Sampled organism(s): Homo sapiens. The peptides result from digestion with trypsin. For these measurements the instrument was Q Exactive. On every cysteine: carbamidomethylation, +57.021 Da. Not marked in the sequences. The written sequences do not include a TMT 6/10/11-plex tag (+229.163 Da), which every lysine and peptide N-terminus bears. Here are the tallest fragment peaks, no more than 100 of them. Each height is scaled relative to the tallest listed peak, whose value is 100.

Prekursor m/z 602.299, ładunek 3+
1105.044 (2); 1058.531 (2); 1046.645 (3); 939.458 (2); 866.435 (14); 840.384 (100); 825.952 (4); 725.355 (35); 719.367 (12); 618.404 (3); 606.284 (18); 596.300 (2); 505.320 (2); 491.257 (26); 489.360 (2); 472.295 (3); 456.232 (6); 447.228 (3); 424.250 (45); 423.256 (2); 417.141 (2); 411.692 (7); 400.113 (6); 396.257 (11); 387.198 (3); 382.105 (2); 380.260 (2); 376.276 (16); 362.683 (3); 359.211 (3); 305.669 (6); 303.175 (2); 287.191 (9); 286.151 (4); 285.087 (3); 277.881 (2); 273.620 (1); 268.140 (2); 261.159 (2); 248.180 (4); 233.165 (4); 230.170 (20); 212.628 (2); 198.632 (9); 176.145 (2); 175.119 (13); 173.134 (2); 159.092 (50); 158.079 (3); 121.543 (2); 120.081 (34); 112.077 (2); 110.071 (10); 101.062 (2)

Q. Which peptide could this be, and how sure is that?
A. GHWDDVFLDSTQR (confidence 99%)

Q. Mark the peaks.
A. b5 = 840.384, imm(W) = 159.092, b2 = 424.250, b4 = 725.355, imm(F) = 120.081, y4 = 491.257, cleaved tag = 230.170, y5 = 606.284, y7 = 866.435, y1 = 175.119, y6 = 719.367, a2 = 396.257, imm(H) = 110.071, b1 = 287.191, b5-H2O^2 = 411.692, b3^2 = 305.669, int. FL-CO = 233.165, y2-NH3 = 286.151, y3-NH3 = 387.198, b2^2 = 212.628, int. FL = 261.159, int. WDD = 417.141, b6 = 939.458, y2 = 303.175, prec-H2O^3 = 596.300

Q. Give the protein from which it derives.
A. RNA polymerase II-associated protein 3 (RPAP3, Q9H6T3), residues 401 to 413.

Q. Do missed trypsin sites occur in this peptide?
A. Count: 0.

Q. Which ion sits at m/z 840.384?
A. mz=840.384; ion=b5; description=the first 5 residues (GHWDD), charge 1+